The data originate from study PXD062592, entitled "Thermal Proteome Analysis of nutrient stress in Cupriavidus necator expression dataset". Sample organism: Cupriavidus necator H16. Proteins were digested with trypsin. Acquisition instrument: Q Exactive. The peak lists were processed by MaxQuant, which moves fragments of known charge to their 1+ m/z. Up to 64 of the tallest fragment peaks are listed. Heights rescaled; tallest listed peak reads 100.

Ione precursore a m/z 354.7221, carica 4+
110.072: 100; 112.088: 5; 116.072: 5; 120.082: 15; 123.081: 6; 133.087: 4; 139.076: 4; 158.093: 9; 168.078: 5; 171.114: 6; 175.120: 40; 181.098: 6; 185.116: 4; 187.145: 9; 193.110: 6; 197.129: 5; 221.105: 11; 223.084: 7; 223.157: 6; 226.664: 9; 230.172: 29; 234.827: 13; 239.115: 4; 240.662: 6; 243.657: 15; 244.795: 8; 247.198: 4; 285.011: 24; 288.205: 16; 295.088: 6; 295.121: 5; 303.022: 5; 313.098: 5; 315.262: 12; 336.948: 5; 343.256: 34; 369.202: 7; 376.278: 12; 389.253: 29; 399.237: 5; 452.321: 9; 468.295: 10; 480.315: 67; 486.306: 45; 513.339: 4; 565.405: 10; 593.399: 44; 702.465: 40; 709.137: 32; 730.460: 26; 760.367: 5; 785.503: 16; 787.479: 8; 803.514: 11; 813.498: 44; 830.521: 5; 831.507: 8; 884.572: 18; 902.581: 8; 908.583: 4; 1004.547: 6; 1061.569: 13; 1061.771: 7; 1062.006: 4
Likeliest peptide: (tmt)-LHIHTVPTLR
Conf.: 0.99
Close rivals: none close
Modifications: a TMT 6/10/11-plex tag on the N-terminus
Formula: C62[13C]4H111N18[15N]O15
Explained intensity: 66%
Bond coverage: 9 of 9
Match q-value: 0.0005
Protein match: Ribosome-binding factor A (rbfA, Q0K9C0)
Residues: 85-94
Neutral mass: 1414.859 Da
Residues whose order the peaks leave open: none
Interpreted peaks: 110.072 immonium H | 112.088 immonium R-17 | 158.093 y1-17 | 175.120 y1 | 197.129 internal VP | 221.105 internal HT-18 | 230.172 cleaved tag | 239.115 internal HT | 240.662 b2^2+ | 243.657 y4^2+ | 288.205 y2 | 315.262 a1 | 343.256 b1 | 389.253 y3 | 452.321 a2 | 468.295 y4-18 | 480.315 b2 | 486.306 y4 | 565.405 a3 | 593.399 b3 | 702.465 a4 | 730.460 b4 | 803.514 a5 | 813.498 b5-18 | 831.507 b5